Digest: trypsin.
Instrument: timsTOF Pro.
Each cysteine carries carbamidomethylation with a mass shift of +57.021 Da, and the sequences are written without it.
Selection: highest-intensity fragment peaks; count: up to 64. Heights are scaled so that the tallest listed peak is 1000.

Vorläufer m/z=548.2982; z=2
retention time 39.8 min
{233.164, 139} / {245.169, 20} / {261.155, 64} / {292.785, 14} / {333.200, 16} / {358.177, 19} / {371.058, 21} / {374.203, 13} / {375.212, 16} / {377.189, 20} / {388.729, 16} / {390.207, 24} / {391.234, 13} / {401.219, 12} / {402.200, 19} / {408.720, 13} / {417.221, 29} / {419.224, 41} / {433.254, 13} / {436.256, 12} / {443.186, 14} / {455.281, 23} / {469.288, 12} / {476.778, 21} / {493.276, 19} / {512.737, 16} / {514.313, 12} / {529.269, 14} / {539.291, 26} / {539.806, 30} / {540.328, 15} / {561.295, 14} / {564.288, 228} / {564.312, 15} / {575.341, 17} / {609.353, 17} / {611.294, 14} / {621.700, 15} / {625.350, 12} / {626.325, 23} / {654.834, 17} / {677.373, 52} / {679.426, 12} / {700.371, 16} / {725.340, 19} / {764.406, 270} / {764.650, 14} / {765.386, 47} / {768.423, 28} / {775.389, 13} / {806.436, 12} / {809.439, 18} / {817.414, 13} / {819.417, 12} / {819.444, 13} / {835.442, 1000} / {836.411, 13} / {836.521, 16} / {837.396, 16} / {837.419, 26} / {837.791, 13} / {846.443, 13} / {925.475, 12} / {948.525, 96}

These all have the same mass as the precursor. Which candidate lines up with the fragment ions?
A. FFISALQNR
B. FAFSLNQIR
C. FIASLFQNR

Choose C, FIASLFQNR.

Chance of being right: 99%
Interpreted peaks: {"417.221": "y3", "564.288": "y4", "677.373": "y5", "764.406": "y6", "835.442": "y7", "948.525": "y8", "401.219": "b4-H2O", "233.164": "a2", "539.291": "precursor-H2O^2"}